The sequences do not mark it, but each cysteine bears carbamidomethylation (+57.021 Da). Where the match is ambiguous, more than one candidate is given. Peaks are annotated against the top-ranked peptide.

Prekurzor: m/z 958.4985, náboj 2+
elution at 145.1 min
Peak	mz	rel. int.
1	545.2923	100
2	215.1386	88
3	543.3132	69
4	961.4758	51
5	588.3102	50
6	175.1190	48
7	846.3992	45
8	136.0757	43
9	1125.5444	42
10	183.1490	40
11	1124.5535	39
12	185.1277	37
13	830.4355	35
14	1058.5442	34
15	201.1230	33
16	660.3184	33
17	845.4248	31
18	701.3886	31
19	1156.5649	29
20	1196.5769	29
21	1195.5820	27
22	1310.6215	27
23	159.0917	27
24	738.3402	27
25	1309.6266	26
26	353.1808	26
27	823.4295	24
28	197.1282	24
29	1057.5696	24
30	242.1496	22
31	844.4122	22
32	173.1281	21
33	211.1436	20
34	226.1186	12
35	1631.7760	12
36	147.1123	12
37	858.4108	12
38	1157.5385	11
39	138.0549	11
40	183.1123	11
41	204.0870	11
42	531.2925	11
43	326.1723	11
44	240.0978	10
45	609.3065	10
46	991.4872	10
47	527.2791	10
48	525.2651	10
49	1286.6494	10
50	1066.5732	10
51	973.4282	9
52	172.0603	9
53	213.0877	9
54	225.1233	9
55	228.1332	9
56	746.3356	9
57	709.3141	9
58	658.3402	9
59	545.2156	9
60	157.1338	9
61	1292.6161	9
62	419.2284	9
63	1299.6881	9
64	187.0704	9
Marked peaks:
imm(Y) 136.08
y14-17^2 830.44
b6 738.34
b3 353.18
y7 823.43
y1 147.11
b2 240.10
y4 525.27
Suggested sequence: [Gln->pyro-Glu]-QQLQQELELLNAYQSK
Confidence in the match: good
Precursor error: +7.2 ppm; Share of listed intensity explained: 12%; Precursor neutral mass: 1914.982 Da; Order not fixed by the main ion series: Q1-Q2, Q4-E6, L7-L9, L10-A12, Y13-S15

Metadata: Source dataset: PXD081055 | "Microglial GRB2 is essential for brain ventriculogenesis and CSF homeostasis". The biological source of the sample is Mus musculus. Experimental condition: material: whole brain; genotype: microglia-specific Grb2 knockout (Cx3cr1-Cre Grb2 fl/fl); health: hydrocephalus. Enzymatic digestion was performed using trypsin. Fragment spectra were generated by HCD and measured on Q Exactive Plus.